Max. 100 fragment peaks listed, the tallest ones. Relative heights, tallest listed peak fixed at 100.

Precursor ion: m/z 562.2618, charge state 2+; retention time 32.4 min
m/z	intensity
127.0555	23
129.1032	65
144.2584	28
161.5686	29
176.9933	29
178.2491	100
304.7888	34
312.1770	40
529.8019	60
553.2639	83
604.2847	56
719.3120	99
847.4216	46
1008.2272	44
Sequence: EFKDYEHR (prob. 99%)
PTMs: none
Formula: C50H70N14O16
Intensity explained: 44%
Bonds covered: 4 of 7
Source protein: 32 kDa beta-galactoside-binding lectin (lec-1, P36573)
Species: Caenorhabditis elegans
Order not fixed by the main ion series: E1-F2, Y5-E6, H7-R8
Interpreted peaks: 312.1770 -> y2+; 553.2639 -> parent-H2O++; 604.2847 -> y4+; 719.3120 -> y5+; 847.4216 -> y6+

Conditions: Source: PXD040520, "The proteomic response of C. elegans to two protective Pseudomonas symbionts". In terms of species, the sample is from Caenorhabditis elegans. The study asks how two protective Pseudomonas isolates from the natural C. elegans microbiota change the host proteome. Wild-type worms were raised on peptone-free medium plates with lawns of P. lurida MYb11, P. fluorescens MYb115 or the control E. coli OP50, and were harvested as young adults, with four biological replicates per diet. Conditions of this sample: material: whole body; genotype: wild type; treatment: Pseudomonas lurida MYb11; time: 12 h post L4 (young adult); medium: peptone-free medium plates. Enzymatic digestion was performed using trypsin. For these measurements the instrument was Orbitrap Fusion Lumos and fragmentation was done by HCD.